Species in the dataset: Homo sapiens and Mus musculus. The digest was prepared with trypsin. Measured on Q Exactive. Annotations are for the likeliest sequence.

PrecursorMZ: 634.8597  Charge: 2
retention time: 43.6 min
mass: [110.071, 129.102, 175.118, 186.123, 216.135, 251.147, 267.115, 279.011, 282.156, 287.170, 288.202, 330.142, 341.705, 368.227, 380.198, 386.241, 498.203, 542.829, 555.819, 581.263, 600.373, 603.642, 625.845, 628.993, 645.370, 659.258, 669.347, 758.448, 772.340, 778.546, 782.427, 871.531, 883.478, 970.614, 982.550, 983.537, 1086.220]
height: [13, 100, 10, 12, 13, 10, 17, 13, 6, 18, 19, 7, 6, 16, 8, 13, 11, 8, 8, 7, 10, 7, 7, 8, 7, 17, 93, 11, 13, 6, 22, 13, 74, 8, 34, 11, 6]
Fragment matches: [(175.118, "y1"), (669.347, "y5"), (782.427, "y6"), (883.478, "y7"), (982.550, "y8"), (555.819, "y9++"), (287.170, "b3"), (386.241, "b4"), (600.373, "b6"), (368.227, "b4-H2O"), (625.845, "precursor-H2O++"), (216.135, "int(SK)"), (110.071, "H immonium")]
Suggested sequence: ASKVTLPPHYR
Estimated probability: 0.99
Theoretical neutral mass: 1267.7037 Da; Precursor mass error: +0.9 ppm; Explained intensity: 50%; Bonds covered: 6 of 10; From protein: Large ribosomal subunit protein uL24m (MRPL24, Q96A35); Species: Homo sapiens; Order taken from the database: A1-S2, P7-Y10